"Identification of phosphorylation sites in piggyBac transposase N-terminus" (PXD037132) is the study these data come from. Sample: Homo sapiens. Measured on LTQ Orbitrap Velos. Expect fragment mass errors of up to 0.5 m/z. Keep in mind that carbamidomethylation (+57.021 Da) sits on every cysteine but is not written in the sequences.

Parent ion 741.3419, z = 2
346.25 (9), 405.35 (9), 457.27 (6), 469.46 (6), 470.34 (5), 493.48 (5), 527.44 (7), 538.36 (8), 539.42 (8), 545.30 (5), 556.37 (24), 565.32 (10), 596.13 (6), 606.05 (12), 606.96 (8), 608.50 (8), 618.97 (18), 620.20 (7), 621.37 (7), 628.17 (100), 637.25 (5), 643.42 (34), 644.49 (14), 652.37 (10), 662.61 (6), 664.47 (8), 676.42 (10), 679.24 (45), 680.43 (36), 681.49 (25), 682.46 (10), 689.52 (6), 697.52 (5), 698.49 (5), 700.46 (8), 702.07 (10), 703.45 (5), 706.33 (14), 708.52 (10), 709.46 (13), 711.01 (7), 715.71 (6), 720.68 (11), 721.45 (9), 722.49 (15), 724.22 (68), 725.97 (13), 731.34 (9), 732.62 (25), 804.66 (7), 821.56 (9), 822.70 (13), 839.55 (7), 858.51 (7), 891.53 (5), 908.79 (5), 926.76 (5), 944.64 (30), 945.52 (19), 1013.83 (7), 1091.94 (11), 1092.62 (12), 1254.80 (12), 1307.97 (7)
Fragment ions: 469.46 y3 | 556.37 y4 | 643.42 y5 | 944.64 y8 | 1254.80 y10 | 628.17 y10(2+) | 539.42 y4-NH3 | 618.97 y10-H2O(2+) | 608.50 b5-NH3 | 821.56 b7-H2O | 732.62 precursor-H2O(2+) | 644.49 y5 13C | 945.52 y8 13C
Suggested sequence: NLYM[Oxidation]SLTSSFM[Oxidation]R 99%
Modifications: oxidation on M4 and oxidation on M11
Molecular formula: C63H100N16O21S2
Calculated monoisotopic mass: 1480.6690 Da
Mass error: +0.1 ppm
Explained intensity: 35%
Neutral mass: 1480.669 Da
Residues whose order the peaks leave open: N1-L2, Y3-M4, S5-T7, F10-R12